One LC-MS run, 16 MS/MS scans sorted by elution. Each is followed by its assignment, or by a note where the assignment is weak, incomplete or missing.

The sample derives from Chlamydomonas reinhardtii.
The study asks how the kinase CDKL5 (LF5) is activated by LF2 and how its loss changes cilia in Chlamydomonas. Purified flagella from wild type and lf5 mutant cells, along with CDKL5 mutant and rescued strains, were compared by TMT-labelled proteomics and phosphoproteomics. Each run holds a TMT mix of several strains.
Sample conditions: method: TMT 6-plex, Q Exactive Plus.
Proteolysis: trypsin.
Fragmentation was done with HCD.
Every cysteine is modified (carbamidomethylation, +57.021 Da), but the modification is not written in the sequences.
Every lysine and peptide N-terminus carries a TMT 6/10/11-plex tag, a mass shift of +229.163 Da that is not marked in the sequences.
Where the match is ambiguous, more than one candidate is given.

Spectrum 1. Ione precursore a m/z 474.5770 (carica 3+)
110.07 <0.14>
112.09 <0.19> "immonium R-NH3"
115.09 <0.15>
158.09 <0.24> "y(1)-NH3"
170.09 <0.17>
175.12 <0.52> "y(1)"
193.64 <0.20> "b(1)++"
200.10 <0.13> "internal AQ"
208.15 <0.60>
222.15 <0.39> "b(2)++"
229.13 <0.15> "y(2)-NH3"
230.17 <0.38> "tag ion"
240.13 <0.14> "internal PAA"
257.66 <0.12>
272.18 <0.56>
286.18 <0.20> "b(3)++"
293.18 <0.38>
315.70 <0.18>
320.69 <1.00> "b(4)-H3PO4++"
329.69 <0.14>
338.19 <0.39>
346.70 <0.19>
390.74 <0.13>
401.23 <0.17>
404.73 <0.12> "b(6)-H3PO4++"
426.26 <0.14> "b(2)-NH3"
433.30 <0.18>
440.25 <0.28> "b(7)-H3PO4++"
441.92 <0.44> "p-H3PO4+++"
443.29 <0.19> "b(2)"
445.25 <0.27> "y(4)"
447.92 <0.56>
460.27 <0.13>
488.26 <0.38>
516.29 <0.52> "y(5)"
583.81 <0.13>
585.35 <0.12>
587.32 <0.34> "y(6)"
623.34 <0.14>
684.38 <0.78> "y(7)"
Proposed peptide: RGQS[Phospho]PAAAQAR
Probability: 99%
Error: -3.3 ppm
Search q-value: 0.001
Order not shown by the fragments: A8-A10

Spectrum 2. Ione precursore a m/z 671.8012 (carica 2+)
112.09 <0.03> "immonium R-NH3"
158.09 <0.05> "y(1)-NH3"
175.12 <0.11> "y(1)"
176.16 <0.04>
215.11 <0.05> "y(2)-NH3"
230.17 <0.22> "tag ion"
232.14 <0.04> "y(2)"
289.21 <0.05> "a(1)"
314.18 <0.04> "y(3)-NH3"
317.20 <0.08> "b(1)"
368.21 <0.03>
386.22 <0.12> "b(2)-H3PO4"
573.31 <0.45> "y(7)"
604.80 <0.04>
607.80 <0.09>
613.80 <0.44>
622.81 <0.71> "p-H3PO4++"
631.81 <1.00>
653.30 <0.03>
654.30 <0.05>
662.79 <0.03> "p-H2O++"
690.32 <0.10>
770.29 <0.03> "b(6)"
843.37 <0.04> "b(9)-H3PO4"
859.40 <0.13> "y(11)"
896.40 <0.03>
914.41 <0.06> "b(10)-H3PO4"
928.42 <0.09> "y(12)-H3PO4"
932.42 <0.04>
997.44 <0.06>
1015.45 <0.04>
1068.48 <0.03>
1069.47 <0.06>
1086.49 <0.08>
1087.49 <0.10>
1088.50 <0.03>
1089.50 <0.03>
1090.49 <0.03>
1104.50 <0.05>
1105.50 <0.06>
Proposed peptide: SS[Phospho]GGGDGGGAVGR
Probability: 99%
Error: +0.1 ppm
Order not shown by the fragments: G3-D6, G7-V11

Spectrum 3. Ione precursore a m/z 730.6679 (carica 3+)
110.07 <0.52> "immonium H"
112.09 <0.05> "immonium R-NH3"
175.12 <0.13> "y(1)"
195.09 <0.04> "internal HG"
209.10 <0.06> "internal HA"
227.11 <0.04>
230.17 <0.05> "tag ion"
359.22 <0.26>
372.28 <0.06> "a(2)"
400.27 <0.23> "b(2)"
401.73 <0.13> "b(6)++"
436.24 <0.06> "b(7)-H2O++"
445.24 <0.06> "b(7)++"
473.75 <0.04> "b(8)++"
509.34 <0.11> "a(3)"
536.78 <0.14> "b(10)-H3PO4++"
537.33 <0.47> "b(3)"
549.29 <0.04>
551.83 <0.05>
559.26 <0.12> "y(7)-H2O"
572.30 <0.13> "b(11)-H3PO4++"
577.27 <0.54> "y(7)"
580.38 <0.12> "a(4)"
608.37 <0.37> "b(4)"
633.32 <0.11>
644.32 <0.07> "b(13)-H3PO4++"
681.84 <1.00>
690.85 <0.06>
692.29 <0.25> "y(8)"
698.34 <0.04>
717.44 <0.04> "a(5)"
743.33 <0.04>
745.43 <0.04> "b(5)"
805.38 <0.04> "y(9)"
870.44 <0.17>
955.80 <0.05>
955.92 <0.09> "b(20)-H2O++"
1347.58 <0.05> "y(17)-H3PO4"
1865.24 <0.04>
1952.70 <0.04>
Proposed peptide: GLHAHGSGGS[Phospho]ASGLDGGGSGSR
Probability: 95%
Error: +0.2 ppm
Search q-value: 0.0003
Order not shown by the fragments: G1-L2, G9-G13, G16-S21

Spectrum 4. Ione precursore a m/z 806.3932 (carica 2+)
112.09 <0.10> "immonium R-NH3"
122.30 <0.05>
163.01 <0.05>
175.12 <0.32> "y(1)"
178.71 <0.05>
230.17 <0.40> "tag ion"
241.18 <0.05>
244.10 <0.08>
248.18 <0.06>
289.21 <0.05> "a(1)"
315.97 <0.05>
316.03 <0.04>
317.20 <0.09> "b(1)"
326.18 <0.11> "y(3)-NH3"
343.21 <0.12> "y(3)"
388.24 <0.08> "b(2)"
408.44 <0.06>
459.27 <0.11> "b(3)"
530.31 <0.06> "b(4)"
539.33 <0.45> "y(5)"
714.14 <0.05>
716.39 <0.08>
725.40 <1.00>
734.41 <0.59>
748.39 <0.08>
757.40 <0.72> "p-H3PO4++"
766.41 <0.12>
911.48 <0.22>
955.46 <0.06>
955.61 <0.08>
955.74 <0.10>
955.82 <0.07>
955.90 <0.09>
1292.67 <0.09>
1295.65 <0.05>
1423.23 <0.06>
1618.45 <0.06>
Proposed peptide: SAAAS[Phospho]GM[Oxidation]ATPVPAR
Probability: 55%
Close rivals: SAAASGM[Oxidation]AT[Phospho]PVPAR [40%]

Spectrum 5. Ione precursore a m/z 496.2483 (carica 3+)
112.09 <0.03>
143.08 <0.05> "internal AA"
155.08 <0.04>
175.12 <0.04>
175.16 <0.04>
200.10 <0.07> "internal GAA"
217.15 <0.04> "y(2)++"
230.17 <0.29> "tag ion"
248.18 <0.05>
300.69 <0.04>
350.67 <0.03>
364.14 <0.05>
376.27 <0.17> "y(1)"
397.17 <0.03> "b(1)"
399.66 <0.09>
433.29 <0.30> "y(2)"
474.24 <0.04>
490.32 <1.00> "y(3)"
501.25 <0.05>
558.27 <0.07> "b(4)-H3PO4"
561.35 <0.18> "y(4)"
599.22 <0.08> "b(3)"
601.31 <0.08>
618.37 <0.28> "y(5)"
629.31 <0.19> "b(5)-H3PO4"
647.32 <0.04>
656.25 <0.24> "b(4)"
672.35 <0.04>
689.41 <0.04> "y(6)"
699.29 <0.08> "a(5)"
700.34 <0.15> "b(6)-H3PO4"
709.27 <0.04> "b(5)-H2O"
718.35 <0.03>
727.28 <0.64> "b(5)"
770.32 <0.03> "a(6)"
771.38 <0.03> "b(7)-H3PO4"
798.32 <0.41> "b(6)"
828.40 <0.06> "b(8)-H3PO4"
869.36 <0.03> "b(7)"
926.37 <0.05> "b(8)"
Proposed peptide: S[Phospho]SDGAAAGAGGK
Probability: 80%
Close rivals: SS[Phospho]DGAAAGAGGK [20%]

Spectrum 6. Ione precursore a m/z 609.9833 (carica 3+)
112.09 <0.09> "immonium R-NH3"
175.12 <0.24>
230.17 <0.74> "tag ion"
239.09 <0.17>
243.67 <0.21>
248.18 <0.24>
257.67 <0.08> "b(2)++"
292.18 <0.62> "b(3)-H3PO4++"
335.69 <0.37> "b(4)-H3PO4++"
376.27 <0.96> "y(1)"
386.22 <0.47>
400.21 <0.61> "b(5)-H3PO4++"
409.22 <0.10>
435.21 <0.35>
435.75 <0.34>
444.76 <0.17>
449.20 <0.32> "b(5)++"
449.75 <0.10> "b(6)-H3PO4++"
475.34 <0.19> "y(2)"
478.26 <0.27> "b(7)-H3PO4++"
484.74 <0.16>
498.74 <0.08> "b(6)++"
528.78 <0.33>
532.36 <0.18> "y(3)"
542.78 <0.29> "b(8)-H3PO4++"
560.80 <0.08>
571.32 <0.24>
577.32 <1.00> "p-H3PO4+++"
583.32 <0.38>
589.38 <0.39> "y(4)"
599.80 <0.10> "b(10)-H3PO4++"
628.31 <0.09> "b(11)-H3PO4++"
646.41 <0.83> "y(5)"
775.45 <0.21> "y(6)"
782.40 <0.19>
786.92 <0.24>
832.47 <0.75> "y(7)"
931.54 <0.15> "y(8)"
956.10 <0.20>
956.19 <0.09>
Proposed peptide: RQS[Phospho]SEVGEGGGVK
Probability: 85%
Close rivals: RQSS[Phospho]EVGEGGGVK [10%]
Error: -0.7 ppm
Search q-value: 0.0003
Order not shown by the fragments: R1-Q2, S3-E5

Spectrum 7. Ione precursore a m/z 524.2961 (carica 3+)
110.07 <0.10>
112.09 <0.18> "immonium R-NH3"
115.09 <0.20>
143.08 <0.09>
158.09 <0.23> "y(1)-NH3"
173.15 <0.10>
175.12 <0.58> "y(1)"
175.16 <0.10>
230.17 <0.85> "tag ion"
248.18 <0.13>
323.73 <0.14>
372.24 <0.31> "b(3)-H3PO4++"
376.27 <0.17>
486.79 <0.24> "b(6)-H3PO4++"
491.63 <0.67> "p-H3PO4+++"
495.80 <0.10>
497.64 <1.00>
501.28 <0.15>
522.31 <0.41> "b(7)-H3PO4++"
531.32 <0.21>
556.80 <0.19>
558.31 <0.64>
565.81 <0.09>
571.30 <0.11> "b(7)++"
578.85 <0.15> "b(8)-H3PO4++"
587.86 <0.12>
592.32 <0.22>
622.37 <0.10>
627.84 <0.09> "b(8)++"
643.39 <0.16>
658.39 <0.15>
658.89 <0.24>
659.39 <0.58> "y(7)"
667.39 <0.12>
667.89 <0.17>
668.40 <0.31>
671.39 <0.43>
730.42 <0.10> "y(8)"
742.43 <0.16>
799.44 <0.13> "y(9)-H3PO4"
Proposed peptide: SKS[Phospho]ASAALAAR
Probability: 70%
Close rivals: S[Phospho]KSASAALAAR [25%]

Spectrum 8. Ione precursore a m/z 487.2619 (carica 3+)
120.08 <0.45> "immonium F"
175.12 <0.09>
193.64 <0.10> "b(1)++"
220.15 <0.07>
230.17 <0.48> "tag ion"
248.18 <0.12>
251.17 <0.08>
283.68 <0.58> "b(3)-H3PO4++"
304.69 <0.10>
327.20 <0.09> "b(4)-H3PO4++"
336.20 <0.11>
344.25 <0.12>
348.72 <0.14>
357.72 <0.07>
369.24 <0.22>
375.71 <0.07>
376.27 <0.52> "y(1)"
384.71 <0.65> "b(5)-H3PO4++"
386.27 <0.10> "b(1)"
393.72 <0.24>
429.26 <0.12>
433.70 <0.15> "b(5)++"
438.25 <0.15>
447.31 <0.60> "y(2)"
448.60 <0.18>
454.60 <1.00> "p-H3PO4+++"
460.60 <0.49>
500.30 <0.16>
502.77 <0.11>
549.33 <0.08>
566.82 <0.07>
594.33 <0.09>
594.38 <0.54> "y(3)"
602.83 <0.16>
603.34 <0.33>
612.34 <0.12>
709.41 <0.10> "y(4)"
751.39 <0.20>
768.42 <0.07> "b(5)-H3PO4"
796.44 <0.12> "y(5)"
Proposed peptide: RPT[Phospho]SDFAK
Probability: 98%
Error: +0.1 ppm
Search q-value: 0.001
Order not shown by the fragments: P2-T3

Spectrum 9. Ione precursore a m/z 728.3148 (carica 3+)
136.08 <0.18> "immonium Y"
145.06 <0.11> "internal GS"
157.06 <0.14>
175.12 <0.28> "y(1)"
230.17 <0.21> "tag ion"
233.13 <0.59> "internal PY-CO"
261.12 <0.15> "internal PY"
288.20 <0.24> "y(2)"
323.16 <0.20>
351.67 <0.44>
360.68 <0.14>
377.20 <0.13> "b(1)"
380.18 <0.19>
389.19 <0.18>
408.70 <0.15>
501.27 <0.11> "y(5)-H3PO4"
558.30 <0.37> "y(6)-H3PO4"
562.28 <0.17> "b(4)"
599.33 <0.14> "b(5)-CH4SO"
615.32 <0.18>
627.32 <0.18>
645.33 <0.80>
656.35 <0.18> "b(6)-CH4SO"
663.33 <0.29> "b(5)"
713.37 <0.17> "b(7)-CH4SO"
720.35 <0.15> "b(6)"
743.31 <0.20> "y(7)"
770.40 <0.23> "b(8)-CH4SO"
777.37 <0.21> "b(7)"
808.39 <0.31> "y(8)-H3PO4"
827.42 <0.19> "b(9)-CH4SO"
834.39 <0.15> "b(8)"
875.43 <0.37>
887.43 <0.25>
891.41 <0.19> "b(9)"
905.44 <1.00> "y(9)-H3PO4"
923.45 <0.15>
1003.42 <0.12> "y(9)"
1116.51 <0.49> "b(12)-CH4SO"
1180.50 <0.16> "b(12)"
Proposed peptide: M[Oxidation]AGGTGGGGSSDPYSGGSS[Phospho]LR
Probability: 70%
Close rivals: M[Oxidation]AGGTGGGGSSDPYSGGS[Phospho]SLR [30%]

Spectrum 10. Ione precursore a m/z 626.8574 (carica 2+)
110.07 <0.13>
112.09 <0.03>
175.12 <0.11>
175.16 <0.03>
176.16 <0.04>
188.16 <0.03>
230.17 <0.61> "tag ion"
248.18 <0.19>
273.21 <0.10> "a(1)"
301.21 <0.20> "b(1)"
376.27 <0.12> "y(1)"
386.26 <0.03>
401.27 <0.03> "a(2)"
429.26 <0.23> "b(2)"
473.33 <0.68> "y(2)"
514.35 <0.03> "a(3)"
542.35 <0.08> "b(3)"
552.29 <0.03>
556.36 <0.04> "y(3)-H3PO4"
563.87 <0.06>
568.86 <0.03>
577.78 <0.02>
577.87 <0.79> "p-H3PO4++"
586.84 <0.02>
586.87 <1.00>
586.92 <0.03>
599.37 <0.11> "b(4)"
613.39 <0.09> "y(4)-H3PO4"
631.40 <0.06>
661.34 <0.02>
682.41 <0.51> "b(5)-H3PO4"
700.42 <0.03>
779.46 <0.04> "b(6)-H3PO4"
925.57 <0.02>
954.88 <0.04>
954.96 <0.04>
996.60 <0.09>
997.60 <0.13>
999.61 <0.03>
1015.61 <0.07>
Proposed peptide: AQLGT[Phospho]PK
Probability: 99%
Error: +0.7 ppm
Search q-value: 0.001
Order not shown by the fragments: none

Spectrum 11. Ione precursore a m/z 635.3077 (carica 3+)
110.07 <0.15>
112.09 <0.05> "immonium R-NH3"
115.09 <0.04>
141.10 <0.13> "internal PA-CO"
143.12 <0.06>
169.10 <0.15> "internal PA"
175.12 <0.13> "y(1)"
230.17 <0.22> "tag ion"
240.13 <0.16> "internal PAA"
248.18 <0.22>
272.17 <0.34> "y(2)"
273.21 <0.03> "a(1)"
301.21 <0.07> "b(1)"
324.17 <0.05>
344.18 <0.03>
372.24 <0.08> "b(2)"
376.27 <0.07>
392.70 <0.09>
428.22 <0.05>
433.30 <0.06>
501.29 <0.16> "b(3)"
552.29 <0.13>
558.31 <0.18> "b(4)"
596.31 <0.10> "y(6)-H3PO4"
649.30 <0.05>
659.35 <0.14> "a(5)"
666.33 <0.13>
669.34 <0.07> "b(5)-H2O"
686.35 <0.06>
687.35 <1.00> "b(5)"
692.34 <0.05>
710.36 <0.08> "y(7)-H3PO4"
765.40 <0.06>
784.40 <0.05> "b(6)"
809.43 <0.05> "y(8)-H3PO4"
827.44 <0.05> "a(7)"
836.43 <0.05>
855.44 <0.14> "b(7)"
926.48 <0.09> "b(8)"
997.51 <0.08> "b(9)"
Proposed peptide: AAEGEPAAAVNGPTS[Phospho]PR
Probability: 85%
Close rivals: AAEGEPAAAVNGPT[Phospho]SPR [10%]
Error: -1.4 ppm
Order not shown by the fragments: V10-S15

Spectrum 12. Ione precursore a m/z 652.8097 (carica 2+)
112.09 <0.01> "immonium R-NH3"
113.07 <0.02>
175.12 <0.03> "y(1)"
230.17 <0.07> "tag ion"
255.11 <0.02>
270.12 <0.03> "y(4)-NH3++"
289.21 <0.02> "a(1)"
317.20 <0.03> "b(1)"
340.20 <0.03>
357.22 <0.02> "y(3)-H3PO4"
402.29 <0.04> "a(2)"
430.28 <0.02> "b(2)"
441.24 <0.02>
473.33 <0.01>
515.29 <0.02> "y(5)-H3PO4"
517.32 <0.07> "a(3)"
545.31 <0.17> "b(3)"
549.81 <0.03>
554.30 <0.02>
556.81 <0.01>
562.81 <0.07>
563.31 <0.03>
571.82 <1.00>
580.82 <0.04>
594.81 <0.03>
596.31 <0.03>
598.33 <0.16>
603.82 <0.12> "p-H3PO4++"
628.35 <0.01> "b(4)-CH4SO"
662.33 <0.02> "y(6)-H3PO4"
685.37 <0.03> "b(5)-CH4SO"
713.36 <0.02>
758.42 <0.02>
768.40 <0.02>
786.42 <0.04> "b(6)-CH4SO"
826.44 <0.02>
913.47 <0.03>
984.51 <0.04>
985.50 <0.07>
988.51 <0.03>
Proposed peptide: SIDM[Oxidation]GTLS[Phospho]R
Probability: 85%
Close rivals: SIDM[Oxidation]GT[Phospho]LSR [15%]
Error: +0.2 ppm
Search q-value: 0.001
Order not shown by the fragments: M4-S8

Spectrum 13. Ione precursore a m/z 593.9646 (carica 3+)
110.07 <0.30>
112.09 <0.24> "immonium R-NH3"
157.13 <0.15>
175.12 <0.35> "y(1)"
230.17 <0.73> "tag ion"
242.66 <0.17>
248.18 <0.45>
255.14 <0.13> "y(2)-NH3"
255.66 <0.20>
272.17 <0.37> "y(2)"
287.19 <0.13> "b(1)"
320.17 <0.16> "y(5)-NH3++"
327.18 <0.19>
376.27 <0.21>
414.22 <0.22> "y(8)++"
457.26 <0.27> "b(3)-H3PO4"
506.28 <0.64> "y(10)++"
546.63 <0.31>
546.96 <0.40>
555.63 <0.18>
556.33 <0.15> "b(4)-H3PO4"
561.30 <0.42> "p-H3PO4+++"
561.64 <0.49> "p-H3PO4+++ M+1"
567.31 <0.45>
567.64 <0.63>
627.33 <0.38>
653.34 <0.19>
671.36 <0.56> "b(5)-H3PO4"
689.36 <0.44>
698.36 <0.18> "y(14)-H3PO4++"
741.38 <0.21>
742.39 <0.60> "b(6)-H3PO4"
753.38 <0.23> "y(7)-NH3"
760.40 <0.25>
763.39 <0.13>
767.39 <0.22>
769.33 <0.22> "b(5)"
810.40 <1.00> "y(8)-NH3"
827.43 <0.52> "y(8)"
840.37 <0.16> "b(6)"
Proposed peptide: GTS[Phospho]VDAIGGGPMRPR
Probability: 65%
Close rivals: GT[Phospho]SVDAIGGGPMRPR [30%]

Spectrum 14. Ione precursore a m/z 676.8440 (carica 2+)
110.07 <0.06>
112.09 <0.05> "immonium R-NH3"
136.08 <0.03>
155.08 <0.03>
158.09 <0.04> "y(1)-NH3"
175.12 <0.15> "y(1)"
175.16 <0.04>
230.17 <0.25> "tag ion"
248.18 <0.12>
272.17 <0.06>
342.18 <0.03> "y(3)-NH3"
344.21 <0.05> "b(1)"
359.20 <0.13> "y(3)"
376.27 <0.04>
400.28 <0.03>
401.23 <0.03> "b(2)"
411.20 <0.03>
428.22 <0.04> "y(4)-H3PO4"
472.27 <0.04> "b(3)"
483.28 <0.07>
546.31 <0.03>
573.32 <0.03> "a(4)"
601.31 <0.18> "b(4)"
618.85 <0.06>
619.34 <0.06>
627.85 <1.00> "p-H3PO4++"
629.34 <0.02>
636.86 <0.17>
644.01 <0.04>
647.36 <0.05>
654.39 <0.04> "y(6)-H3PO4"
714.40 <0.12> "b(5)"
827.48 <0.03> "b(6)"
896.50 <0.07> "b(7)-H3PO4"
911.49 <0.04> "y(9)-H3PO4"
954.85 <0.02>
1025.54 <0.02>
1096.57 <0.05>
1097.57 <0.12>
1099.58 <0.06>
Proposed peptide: NGAELLS[Phospho]PSR
Probability: 99%
Error: +2.6 ppm
Order not shown by the fragments: P8-S9

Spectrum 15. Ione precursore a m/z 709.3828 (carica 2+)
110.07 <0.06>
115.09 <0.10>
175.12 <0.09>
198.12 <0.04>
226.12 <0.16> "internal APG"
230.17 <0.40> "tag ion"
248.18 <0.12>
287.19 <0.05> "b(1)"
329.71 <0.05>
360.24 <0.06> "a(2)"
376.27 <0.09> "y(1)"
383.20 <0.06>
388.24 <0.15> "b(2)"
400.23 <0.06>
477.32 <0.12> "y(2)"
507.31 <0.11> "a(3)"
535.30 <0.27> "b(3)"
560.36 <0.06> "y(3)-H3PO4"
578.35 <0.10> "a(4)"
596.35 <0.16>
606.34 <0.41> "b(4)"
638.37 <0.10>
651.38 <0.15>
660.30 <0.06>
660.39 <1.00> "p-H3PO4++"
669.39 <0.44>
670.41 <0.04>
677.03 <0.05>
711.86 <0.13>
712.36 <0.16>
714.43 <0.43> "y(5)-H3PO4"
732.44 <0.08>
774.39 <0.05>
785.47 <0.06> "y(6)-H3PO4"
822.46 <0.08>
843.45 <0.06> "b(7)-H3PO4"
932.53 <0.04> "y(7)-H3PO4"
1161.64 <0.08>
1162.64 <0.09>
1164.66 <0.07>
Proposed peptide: GTFAPGT[Phospho]TK
Probability: 90%
Error: +6.4 ppm
Order not shown by the fragments: P5-T7

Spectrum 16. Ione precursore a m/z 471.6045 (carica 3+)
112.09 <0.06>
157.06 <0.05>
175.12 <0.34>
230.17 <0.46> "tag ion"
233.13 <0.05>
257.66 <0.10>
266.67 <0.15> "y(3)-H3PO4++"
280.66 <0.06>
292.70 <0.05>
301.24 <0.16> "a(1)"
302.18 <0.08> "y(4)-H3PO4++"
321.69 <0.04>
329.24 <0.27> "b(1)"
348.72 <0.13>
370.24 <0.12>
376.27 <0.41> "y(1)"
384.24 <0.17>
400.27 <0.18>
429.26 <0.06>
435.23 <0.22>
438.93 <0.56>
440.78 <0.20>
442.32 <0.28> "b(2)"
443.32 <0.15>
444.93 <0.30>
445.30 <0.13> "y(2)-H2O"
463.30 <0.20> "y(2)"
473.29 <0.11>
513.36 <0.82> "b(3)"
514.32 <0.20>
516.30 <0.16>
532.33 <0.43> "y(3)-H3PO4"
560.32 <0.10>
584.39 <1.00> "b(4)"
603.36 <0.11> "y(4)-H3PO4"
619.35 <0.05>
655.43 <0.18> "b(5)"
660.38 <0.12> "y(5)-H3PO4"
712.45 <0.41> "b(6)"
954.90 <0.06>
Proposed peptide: VLAAAGAS[Phospho]SK
Probability: 75%
Close rivals: VLAAAGASS[Phospho]K [20%]